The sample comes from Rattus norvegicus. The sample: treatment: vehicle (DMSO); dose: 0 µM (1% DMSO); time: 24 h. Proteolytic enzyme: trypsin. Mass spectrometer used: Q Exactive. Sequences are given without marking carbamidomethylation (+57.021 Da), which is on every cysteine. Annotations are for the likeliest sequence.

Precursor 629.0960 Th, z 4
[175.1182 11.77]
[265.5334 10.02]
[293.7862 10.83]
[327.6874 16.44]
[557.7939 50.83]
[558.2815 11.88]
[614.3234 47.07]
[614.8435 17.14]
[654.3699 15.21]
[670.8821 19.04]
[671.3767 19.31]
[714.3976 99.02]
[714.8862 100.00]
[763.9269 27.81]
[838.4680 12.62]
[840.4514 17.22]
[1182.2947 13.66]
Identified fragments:
y1 +R: 175.1182
y5: 654.3699
y5^2: 327.6874
y9^2: 557.7939
y10^2 +L: 614.3234
y11^2 +I: 670.8821
y12^2 +S: 714.3976
y13^2 +V: 763.9269
b8: 840.4514
Best match: AAAQKLEQFVSILMESIPPRER
Chance of being right: 0.90
Modified residues: none | Chemical formula: C111H185N31O33S | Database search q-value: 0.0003 | Source protein: Purine nucleoside phosphorylase (Pnp, P85973) | Protein positions: 266-287 | Neutral mass: 2512.355 Da | Order not fixed by the main ion series: A1-Q8, M14-I17, P18-E21